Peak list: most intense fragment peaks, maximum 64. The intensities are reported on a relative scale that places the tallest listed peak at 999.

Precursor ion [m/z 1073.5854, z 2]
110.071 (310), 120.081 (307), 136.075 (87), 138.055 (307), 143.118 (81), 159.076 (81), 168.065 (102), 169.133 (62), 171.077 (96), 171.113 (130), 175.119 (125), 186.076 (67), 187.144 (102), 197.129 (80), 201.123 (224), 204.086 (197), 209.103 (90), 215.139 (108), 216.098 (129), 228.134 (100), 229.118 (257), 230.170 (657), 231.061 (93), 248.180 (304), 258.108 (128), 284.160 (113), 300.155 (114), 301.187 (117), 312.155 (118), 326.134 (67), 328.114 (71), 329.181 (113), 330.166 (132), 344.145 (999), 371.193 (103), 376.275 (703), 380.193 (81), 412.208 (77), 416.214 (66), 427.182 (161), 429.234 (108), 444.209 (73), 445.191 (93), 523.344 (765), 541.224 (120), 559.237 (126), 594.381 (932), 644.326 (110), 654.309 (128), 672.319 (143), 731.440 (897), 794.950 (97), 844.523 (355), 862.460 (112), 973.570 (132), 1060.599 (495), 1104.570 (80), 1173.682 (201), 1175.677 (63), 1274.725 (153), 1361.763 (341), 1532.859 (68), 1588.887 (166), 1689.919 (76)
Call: IDDLTGGLSTLSELHAFK(tmt)
Posterior probability: 98%
Formula: C93[13C]4H157N22[15N]O31
Theoretical neutral mass: 2145.1520 Da
Precursor mass error: +2.0 ppm
Backbone bonds with an ion: 14 of 17
Order taken from the database: I1-D2, L4-T5
Peak assignments: [(110.071, "immonium H"), (120.081, "immonium F"), (143.118, "int(GL-CO)"), (159.076, "int(TG)"), (171.113, "int(GL)"), (187.144, "int(LT-CO)"), (197.129, "int(LT-H2O)"), (201.123, "a2"), (209.103, "int(HA)"), (215.139, "int(LT)"), (216.098, "int(TGG)"), (228.134, "int(GGL)"), (229.118, "b2"), (230.170, "intact tag"), (231.061, "int(DD)"), (312.155, "int(DLT-H2O)"), (326.134, "b3-H2O"), (329.181, "int(LTGG)"), (330.166, "int(DLT)"), (344.145, "b3"), (376.275, "y1"), (380.193, "int(ELH)"), (445.191, "int(DDLT)"), (523.344, "y2"), (594.381, "y3"), (644.326, "a7"), (654.309, "b7-H2O"), (672.319, "b7"), (731.440, "y4"), (794.950, "y13²⁺"), (844.523, "y5"), (973.570, "y6"), (1060.599, "y7"), (1173.682, "y8"), (1274.725, "y9"), (1361.763, "y10"), (1588.887, "y13")]

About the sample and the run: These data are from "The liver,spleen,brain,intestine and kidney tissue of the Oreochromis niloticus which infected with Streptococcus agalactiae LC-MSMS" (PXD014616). The biological source of the sample is Oreochromis niloticus niloticus. Sample conditions: fraction: 10. The protease used was trypsin. Fragment spectra were generated by HCD and measured on Q Exactive.